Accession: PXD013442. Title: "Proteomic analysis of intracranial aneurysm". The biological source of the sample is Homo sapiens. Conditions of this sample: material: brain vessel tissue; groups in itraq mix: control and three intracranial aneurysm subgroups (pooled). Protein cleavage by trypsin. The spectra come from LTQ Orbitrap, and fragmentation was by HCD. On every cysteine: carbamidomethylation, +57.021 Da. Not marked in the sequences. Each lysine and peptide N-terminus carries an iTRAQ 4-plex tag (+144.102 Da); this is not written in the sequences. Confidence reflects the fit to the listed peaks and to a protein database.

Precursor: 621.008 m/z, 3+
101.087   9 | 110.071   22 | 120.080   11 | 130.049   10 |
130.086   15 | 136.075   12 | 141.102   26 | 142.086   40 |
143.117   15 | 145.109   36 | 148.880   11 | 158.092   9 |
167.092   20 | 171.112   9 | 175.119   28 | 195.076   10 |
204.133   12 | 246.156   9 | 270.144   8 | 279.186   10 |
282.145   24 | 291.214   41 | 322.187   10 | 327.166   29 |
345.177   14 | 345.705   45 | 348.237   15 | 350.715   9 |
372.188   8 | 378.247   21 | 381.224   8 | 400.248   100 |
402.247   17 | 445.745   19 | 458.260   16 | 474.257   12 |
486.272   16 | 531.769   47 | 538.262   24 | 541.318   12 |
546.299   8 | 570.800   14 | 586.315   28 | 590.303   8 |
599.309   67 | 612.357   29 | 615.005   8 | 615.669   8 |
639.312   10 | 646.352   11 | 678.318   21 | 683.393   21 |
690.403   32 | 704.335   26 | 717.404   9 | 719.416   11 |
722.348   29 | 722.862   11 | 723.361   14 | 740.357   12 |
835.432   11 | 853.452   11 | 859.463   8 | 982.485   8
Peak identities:
mz,ion
175.119,y1 +R
350.715,y6++
400.248,y7++ +V
486.272,y9++ +GD
586.315,y11++ +AE
722.862,y14++ +ASD
690.403,b4
345.705,b4++
381.224,b5++ +A
445.745,b6++ +E
474.257,b7++ +G
531.769,b8++ +D
158.092,y1-NH3
541.318,y4-NH3
612.357,y5-NH3
683.393,y6-NH3
279.186,b3-H2O++
615.005,p-H2O+++
145.109,cleaved tag
723.361,y14++ M+1
Candidates, best first:
1. KASDAEGDVAALNRR (secure)
Chemical formula: C71[13C]6H133N25[15N]2O26 | Theoretical neutral mass: 1860.0057 Da | Intensity explained: 40% | Backbone bonds with an ion: 8 of 14 | Taxon: Homo sapiens | Order taken from the database: A2-D4, A10-R14